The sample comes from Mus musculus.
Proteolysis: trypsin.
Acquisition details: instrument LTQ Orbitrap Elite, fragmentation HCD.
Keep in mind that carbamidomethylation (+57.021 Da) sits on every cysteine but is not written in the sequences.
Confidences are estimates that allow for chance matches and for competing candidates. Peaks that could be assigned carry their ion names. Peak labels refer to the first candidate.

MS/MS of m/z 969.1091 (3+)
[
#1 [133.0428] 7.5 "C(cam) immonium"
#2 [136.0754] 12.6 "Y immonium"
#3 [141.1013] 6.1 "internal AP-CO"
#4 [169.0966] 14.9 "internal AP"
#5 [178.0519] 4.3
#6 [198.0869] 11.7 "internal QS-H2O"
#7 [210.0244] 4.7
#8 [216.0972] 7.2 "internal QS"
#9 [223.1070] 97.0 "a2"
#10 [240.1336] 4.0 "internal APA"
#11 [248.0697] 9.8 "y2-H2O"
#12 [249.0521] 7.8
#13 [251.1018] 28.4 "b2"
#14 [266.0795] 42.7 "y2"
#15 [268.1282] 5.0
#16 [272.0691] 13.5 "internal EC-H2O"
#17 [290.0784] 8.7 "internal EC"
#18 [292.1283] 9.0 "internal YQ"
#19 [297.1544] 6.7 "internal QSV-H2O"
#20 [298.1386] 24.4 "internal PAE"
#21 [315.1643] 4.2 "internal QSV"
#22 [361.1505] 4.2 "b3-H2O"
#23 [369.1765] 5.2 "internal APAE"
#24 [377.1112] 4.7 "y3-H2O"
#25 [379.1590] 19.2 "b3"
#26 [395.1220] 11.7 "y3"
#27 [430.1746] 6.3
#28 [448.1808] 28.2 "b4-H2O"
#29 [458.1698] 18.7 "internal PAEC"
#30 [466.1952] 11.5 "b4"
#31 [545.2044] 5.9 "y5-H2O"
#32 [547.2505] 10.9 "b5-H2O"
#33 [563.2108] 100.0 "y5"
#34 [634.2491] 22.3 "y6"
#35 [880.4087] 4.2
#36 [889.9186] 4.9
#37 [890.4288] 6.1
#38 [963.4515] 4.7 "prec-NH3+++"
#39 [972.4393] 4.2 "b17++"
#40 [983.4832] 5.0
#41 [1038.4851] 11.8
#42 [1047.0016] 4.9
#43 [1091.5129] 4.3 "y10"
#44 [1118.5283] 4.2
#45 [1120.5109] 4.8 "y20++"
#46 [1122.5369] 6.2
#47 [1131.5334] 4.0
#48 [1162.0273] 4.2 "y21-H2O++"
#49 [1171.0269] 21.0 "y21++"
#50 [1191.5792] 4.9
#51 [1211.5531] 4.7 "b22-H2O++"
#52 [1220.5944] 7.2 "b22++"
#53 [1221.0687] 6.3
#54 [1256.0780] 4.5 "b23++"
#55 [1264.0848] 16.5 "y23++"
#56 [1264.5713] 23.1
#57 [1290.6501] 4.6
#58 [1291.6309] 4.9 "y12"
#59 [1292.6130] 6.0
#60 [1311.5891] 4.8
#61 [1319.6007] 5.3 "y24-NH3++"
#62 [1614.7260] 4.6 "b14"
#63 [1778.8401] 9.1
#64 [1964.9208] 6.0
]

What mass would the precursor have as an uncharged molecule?
(m/z − 1.00728) × 3 = 2904.305 Da.

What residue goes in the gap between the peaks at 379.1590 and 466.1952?
A residue mass of 87.0320, that of serine (S), matches the observed gap of 87.0362.

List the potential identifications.
SYQSVTCQVTHEGHTVEKSLAPAECS (confidence 99%)

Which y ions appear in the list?
y2, y3, y5, y6, y10, y12, y20, y21 and y23.

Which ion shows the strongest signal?
The peak at m/z 563.2108 belongs to y5, i.e. the last 5 residues (PAECS), charge 1+.

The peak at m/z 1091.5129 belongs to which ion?
The identity of the m/z 1091.5129 peak is y10: the last 10 residues (EKSLAPAECS), charge 1+.

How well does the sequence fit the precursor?
The calculated value is m/z 969.1079, and the resulting error is +1.3 ppm.